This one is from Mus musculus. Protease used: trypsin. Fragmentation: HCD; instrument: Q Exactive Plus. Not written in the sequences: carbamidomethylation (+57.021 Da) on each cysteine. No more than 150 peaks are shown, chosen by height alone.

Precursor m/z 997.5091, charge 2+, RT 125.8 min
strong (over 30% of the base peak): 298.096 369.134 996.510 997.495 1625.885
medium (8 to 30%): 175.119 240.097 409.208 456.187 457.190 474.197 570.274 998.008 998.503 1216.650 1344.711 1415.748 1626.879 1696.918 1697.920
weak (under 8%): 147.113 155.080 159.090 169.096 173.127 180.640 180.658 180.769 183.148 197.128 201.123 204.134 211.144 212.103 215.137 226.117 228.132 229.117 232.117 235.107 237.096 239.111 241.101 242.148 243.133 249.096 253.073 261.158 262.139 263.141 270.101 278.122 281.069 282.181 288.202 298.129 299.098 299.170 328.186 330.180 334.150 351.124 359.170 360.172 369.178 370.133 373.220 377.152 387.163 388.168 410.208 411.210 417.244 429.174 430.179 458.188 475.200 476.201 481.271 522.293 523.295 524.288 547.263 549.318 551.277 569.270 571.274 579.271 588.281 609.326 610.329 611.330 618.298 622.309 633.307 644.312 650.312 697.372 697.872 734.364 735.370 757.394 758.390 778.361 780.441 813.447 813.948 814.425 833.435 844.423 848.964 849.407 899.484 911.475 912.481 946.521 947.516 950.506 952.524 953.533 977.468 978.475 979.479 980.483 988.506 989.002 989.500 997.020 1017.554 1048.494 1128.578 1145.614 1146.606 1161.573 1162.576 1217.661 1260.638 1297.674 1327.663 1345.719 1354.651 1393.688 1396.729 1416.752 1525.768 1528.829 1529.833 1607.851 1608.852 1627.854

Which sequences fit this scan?
* CHAPLAQAQALVTSELER [99%]

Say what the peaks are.
  175.119 y1
  417.244 y3
  734.364 y6
  833.435 y7
  946.521 y8
  1017.554 y9
  1145.614 y10
  1216.650 y11
  1344.711 y12
  1415.748 y13
  1528.829 y14
  1625.885 y15
  813.447 y15(2+)
  1696.918 y16
  848.964 y16(2+)
  298.096 b2
  369.134 b3
  579.271 b5
  650.312 b6
  778.361 b7
  849.407 b8
  977.468 b9
  1048.494 b10
  1161.573 b11
  1260.638 b12
  1128.578 y10-NH3
  1608.852 y15-NH3
  351.124 b3-H2O
  622.309 b12-NH3(2+)
  270.101 a2
  551.277 a5
  988.506 p-H2O(2+)
  989.002 p-NH3(2+)
  169.096 internal-AP
  173.127 internal-VT-CO
  183.148 internal-PL-CO
  201.123 internal-VT
  211.144 internal-PL
  215.137 internal-EL-CO
  243.133 internal-EL
  282.181 internal-APL
  299.098 b2+i
  370.133 b3+i
  735.370 y6+i
  813.948 y15(2+)+i
  947.516 y8+i
  989.500 p-NH3(2+)+i
  1162.576 b11+i
  1217.661 y11+i
  1345.719 y12+i
  1416.752 y13+i
  1529.833 y14+i
  1626.879 y15+i
  1697.920 y16+i

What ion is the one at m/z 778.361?
m/z 778.361 = b7; the first 7 residues (CHAPLAQ), charge 1+.

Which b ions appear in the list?
b2, b3, b5, b6, b7, b8, b9, b10, b11 and b12.

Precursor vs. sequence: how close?
Computed m/z 997.5098, giving -0.7 ppm error.